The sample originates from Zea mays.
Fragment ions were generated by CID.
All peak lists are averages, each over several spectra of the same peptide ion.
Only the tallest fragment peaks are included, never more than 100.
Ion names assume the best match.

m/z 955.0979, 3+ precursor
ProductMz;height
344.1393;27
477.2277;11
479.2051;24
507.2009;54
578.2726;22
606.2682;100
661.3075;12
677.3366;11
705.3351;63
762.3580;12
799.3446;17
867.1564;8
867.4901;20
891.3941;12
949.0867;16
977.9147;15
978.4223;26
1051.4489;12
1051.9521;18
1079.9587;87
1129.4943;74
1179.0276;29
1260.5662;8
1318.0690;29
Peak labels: 344.1393 b3, 477.2277 internal DYVV, 479.2051 a4, 507.2009 b4, 578.2726 a5, 606.2682 b5, 661.3075 y5, 677.3366 a6, 705.3351 b6, 762.3580 b7, 799.3446 y14^2+, 891.3941 y7, 949.0867 precursor-18^3+, 977.9147 y17^2+, 978.4223 y8, 1051.4489 y18^2+, 1051.9521 y18^2+ isotope, 1079.9587 y19^2+, 1129.4943 y20^2+, 1179.0276 y21^2+, 1260.5662 y22^2+, 1318.0690 y23^2+
ID: VEDYVVGFDELGGKDDFSTEDLEER
How sure: 90%
Alternative assignments: n/a
Modifications: none | Formula: C124H183N29O49 | Monoisotopic mass: 2862.2719 Da | Matched intensity: 96% | Residues whose order the peaks leave open: V1-E2, D9-L11, G12-F17, T19-E20, D21-R25